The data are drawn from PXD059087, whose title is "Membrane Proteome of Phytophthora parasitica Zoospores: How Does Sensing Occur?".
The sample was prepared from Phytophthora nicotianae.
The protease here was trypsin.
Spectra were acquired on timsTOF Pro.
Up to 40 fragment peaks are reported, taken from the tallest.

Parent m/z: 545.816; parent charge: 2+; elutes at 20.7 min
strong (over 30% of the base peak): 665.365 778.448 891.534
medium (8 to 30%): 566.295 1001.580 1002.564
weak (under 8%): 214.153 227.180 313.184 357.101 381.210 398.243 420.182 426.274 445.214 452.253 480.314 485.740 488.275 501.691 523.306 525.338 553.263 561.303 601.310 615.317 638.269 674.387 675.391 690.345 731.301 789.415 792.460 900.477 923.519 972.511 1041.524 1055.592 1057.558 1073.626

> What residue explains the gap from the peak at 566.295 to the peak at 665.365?
The match is valine (V): gap 99.070, residue mass 99.068.

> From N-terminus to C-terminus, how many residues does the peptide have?
It has 10 residues.

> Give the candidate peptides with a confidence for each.
#1 AQLLVNAYAK: near certain

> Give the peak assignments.
891.534  y8
778.448  y7
665.365  y6
1002.564  y9-NH3
566.295  y5
452.253  y4
313.184  b3
525.338  b5
426.274  b4
398.243  internal LVNA
381.210  y3

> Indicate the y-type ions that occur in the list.
y3, y4, y5, y6, y7 and y8.